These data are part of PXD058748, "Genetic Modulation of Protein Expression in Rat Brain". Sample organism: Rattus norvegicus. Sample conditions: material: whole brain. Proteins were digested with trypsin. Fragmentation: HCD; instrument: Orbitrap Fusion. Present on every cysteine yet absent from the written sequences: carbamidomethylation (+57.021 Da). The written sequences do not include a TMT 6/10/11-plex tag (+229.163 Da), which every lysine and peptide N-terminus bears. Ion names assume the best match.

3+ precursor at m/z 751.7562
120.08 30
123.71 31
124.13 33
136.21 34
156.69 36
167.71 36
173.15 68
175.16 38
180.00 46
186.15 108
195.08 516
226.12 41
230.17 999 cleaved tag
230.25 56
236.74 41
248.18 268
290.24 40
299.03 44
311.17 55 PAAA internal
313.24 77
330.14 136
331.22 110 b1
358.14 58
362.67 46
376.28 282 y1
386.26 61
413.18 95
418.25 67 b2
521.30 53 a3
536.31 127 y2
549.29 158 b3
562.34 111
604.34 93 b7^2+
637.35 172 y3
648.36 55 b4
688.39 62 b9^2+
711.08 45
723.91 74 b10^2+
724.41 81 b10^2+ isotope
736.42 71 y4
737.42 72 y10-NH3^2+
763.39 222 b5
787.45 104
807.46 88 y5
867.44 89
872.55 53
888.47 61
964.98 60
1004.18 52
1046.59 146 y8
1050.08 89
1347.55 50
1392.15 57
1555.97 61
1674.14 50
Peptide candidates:
1. TSMVDSKPAAAVTCK	firm
Modified residues: only the fixed ones; Precursor error: -0.4 ppm; Precursor neutral mass: 2252.247 Da